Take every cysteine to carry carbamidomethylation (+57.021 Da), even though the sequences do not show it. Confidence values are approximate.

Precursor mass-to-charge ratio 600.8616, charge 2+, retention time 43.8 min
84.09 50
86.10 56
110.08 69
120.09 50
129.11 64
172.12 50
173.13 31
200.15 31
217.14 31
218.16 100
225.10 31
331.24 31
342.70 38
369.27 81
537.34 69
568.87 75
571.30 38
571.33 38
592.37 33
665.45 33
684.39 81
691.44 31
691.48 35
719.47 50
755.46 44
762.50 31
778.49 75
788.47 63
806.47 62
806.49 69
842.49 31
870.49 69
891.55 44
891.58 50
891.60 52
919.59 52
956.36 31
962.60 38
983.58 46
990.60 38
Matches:
1. VLRPAM(ox)VSIAK - 0.99
PTMs: oxidation on M6
Molecular formula: C53H97N15O14S
Monoisotopic mass: 1199.7060 Da
Error: +2.2 ppm
Matched intensity: 30%
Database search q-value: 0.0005
Observed mass: 1199.709 Da
Labelled peaks:
mz,ion
331.24,y3
369.27,b3
684.39,b6
342.70,b6²⁺
870.49,b8
983.58,b9
719.47,b7-CH4SO
806.49,b8-CH4SO
919.59,b9-CH4SO
568.87,parent-CH4SO²⁺

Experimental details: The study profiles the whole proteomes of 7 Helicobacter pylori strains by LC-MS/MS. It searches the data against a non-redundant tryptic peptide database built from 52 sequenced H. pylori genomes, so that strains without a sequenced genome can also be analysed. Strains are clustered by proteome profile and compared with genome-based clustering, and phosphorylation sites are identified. Digestion was done with trypsin.